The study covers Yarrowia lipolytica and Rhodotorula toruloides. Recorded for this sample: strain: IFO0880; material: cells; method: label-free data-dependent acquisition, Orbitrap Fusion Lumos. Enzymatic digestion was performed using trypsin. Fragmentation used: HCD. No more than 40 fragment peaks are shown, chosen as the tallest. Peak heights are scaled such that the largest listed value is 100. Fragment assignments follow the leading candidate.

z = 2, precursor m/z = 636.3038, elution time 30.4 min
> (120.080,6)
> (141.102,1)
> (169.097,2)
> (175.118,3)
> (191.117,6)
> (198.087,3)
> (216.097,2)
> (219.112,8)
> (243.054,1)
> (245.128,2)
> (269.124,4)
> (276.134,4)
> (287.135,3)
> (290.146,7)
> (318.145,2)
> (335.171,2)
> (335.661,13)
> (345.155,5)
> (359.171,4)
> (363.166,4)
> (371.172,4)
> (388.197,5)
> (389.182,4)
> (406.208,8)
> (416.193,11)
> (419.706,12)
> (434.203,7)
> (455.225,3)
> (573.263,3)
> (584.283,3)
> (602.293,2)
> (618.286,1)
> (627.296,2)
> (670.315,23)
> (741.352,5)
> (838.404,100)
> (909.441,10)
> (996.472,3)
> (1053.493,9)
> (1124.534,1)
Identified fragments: 120.080 -> immonium F, 141.102 -> int AP-CO, 169.097 -> int AP, 175.118 -> y1, 191.117 -> a2, 198.087 -> int AGS-H2O, 216.097 -> int AGS, 219.112 -> b2, 276.134 -> b3, 287.135 -> int AGSA, 290.146 -> y2, 335.171 -> a4, 335.661 -> y6^2, 345.155 -> b4-H2O, 363.166 -> b4, 406.208 -> a5, 416.193 -> b5-H2O, 419.706 -> y8^2, 434.203 -> b5, 455.225 -> y9^2, 573.263 -> y5, 584.283 -> b7-H2O, 602.293 -> b7, 627.296 -> prec-H2O^2, 670.315 -> y6, 741.352 -> y7, 838.404 -> y8, 909.441 -> y9, 996.472 -> y10, 1053.493 -> y11, 1124.534 -> y12
Peptide call: FAGSAPAPPADDR
Estimated probability: 0.99
Also possible: nothing close
Modified residues: none; Molecular formula: C55H82N16O19; Backbone bonds with an ion: 10 of 12; Neutral mass: 1270.593 Da; Stretches of unproven order: P9-D11